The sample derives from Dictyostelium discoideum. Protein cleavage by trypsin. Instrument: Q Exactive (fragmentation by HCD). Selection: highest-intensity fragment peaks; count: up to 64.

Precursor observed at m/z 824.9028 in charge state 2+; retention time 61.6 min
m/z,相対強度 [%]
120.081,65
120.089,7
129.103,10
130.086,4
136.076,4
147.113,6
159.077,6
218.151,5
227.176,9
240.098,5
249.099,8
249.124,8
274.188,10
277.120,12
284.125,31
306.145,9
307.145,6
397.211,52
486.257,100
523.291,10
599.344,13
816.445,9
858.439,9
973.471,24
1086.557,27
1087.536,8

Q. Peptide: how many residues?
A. 15 residues in total.

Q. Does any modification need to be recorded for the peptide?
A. The answer is no.

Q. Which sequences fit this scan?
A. SAFEQLDSTFGTFAK, confident

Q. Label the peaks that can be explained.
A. 120.081 [F immonium] | 129.103 [y1-H2O] | 130.086 [y1-NH3] | 147.113 [y1] | 159.077 [b2] | 218.151 [y2] | 306.145 [b3] | 523.291 [y5] | 858.439 [y8] | 973.471 [y9] | 1086.557 [y10]